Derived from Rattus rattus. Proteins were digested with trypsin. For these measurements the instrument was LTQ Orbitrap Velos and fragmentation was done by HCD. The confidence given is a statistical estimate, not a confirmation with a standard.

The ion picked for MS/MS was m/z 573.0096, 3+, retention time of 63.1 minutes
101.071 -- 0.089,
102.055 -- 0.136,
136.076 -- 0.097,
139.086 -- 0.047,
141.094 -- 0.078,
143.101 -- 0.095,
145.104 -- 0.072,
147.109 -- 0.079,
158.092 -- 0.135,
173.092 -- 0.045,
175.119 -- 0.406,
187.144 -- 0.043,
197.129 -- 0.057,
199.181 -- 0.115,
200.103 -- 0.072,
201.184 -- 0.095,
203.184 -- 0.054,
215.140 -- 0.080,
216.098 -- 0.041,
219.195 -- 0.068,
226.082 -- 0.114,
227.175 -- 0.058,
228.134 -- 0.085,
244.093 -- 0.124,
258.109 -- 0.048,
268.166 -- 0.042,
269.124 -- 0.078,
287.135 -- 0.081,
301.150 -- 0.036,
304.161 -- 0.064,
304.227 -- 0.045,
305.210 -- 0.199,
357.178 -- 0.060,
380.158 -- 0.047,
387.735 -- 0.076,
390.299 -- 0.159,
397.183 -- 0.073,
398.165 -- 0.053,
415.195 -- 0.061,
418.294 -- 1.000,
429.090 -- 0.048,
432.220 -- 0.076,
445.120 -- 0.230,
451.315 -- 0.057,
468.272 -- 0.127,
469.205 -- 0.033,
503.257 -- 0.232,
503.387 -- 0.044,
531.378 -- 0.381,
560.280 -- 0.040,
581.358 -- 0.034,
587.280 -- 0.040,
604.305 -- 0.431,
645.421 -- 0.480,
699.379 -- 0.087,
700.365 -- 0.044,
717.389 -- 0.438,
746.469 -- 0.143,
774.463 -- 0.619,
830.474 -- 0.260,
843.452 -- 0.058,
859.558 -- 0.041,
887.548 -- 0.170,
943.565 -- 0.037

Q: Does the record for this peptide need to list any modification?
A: Yes, the peptide is modified: an iTRAQ 8-plex tag on the N-terminus.

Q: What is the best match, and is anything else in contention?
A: [iTRAQ8plex]-IINELILTAQER (0.99)

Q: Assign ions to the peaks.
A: 101.071 -> immonium Q; 102.055 -> immonium E; 158.092 -> y1-NH3; 173.092 -> internal TA; 175.119 -> y1; 187.144 -> internal LT-CO; 197.129 -> internal LT-H2O; 199.181 -> internal LI-CO; 200.103 -> internal AQ; 215.140 -> internal LT; 216.098 -> internal NE-CO; 226.082 -> internal NE-H2O; 227.175 -> internal LI; 228.134 -> internal IN; 244.093 -> internal NE; 258.109 -> internal QE; 287.135 -> y2-NH3; 301.150 -> internal TAQ; 304.161 -> y2; 305.210 -> cleaved tag; 357.178 -> internal INE; 390.299 -> a1; 415.195 -> y3-NH3; 418.294 -> b1; 432.220 -> y3; 503.257 -> y4; 503.387 -> a2; 531.378 -> b2; 587.280 -> y5-NH3; 604.305 -> y5; 645.421 -> b3; 699.379 -> y6-H2O; 700.365 -> y6-NH3; 717.389 -> y6; 746.469 -> a4; 774.463 -> b4; 830.474 -> y7; 859.558 -> a5; 887.548 -> b5; 943.565 -> y8

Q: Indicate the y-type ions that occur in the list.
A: y1, y2, y3, y4, y5, y6, y7 and y8.

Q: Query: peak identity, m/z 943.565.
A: Assignment for m/z 943.565: y8, i.e. the last 8 residues (LILTAQER), charge 1+.